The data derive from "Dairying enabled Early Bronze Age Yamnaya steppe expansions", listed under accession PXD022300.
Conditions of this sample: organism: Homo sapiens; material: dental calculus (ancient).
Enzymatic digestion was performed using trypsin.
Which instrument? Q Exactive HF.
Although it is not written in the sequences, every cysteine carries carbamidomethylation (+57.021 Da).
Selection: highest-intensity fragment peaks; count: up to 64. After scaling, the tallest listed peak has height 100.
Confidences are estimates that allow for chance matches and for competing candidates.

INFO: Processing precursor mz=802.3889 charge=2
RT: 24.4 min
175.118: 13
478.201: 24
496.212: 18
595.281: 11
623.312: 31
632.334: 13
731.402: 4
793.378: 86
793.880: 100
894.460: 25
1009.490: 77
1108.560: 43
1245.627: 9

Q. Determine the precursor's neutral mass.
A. First m/z − 1.00728, then × 2: 1602.763 Da.

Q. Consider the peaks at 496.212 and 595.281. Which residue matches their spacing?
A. gap=99.069; residue=valine (V); residue mass=99.068

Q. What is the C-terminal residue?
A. Arginine [R].

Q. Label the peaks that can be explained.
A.
* 175.118 = y1 +R
* 632.334 = y5
* 731.402 = y6 +V
* 894.460 = y7 +Y
* 1009.490 = y8 +D
* 1108.560 = y9 +V
* 1245.627 = y10 +H
* 623.312 = y10(2+)
* 496.212 = b5
* 595.281 = b6 +V
* 478.201 = b5-H2O
* 793.378 = prec-H2O(2+)
* 793.880 = prec-H2O(2+)+i

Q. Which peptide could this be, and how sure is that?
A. EAGTHVDYVVEQTR
Confidence in the match: 99%

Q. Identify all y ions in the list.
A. y1, y5, y6, y7, y8, y9 and y10.

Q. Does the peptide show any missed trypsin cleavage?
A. There are none.